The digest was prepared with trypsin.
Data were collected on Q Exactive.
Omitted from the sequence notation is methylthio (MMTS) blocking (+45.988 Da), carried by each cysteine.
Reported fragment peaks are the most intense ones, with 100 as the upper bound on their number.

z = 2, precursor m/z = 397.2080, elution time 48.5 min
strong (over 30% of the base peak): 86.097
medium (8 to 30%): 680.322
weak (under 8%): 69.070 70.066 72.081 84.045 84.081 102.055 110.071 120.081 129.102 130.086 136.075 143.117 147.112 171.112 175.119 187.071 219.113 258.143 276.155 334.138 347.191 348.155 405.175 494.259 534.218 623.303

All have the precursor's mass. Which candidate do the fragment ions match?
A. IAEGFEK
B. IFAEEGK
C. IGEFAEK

Best fit: C
Matched b and y fragment ions: 3 for A, 2 for B and 7 for C.

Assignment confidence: 99%
Ions assigned: imm(L/I) 86.097, y6 680.322, y3 347.191, y4 494.259, imm(F) 120.081, b2 171.112, y1-18 129.102, int GEF 334.138, y1 147.112, y2 276.155, y2-18 258.143, int GEFA 405.175, imm(K-17) 84.081, y5 623.303, imm(E) 102.055, a2 143.117, imm(E-18) 84.045, int EFA 348.155, y1-17 130.086, int FA 219.113, int GE 187.071